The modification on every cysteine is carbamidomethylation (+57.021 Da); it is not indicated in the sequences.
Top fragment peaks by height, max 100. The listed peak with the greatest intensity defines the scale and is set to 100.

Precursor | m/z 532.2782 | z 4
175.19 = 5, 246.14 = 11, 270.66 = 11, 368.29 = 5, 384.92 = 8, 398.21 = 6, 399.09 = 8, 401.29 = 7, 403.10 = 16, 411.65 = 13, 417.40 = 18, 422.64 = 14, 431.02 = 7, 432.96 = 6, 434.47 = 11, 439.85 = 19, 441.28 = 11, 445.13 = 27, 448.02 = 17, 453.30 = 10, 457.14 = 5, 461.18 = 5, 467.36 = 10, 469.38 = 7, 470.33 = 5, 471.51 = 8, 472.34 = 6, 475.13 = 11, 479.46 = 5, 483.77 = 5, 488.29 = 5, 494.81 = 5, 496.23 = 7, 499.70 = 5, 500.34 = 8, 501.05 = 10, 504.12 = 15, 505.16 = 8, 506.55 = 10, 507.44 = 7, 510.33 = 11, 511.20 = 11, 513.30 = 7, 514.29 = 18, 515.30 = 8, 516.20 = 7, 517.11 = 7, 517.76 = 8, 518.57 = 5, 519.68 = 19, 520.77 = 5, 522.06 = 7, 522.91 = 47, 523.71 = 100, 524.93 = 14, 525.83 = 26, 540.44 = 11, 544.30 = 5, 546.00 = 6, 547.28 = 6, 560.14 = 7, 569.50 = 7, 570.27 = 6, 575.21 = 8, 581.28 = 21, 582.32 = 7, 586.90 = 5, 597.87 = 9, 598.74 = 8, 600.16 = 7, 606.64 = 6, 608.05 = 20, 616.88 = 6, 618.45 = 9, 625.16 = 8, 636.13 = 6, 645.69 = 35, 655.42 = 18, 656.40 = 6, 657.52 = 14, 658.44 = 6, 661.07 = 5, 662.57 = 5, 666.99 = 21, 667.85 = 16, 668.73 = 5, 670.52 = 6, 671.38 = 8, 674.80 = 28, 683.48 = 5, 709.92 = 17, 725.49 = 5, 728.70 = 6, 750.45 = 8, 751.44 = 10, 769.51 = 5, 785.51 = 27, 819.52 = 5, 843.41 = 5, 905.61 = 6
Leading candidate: QFGRKPVVGQCTIDHLDR
Certainty: almost certain, 99%
Molecular formula: C91H148N30O27S
Calculated mass: 2125.0851 Da
Matched intensity: 21%
Species: Mus musculus
Order not shown by the fragments: Q1-R4, P6-V7, G9-T12, L16-D17
Annotation: 175.19 y1+; 270.66 y4++; 384.92 y6++; 403.10 y3+; 504.12 y13+++; 523.71 b14-H2O+++; 540.44 y4+ or b10-H2O++; 608.05 y10++; 655.42 y5+; 656.40 y5+ isotope; 657.52 y11++; 750.45 y6-H2O+; 819.52 y14++

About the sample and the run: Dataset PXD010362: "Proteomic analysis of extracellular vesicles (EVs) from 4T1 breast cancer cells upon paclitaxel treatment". Organism: Mus musculus. Data acquired on LTQ Orbitrap Elite. Expect fragment mass errors of up to 0.5 m/z.